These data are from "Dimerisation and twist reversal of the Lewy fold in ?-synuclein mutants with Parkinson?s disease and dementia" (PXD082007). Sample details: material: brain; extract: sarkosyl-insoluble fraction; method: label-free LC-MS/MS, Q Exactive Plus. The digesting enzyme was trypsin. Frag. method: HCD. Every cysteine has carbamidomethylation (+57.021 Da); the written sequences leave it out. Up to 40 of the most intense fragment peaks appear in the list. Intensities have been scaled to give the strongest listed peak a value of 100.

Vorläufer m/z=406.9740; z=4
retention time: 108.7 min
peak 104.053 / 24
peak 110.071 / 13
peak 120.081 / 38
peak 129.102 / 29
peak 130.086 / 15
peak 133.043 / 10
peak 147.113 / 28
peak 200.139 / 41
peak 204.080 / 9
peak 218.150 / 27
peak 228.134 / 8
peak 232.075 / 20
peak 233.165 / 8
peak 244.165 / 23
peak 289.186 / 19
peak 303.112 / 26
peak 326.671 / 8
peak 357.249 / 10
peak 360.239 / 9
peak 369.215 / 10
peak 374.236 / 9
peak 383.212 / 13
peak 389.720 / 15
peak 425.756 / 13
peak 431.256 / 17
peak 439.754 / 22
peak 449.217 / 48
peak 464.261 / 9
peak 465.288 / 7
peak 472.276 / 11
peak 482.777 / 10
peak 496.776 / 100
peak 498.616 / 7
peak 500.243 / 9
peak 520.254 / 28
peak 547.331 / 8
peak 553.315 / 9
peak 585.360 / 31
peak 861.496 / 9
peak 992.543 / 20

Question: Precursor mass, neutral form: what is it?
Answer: 1623.867 Da; that is (m/z − 1.00728) times 4.

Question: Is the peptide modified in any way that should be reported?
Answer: No modifications to list.

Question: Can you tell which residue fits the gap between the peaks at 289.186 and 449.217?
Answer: The residue matching the gap of 160.031 is cysteine (C) with carbamidomethylation, residue mass 160.031.

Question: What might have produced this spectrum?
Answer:
  MGGHLRLLNIACAAK | confident

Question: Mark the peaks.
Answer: 104.05 -> immonium M, 110.07 -> immonium H, 129.10 -> y1-H2O, 130.09 -> y1-NH3, 133.04 -> immonium C(cam), 147.11 -> y1, 200.14 -> y2-H2O, 204.08 -> int AC-CO, 218.15 -> y2, 228.13 -> int LN, 232.08 -> int AC, 289.19 -> y3, 303.11 -> int ACA, 326.67 -> b6(2+), 369.22 -> b10(3+), 383.21 -> b7(2+), 439.75 -> b8(2+), 449.22 -> y4, 496.78 -> b9(2+), 498.62 -> y14(3+), 520.25 -> y5, 553.32 -> b10(2+), 992.54 -> b9

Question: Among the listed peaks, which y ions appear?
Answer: y1, y2, y3, y4, y5 and y14.

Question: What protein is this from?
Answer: Rap guanine nucleotide exchange factor 2 (RAPGEF2, Q9Y4G8), residues 366 to 380.

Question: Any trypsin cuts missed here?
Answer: Missed cleavage count: 1; located after R6.

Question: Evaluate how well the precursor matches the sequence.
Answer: m/z calculated: 406.9748. Resulting error: -2.0 ppm.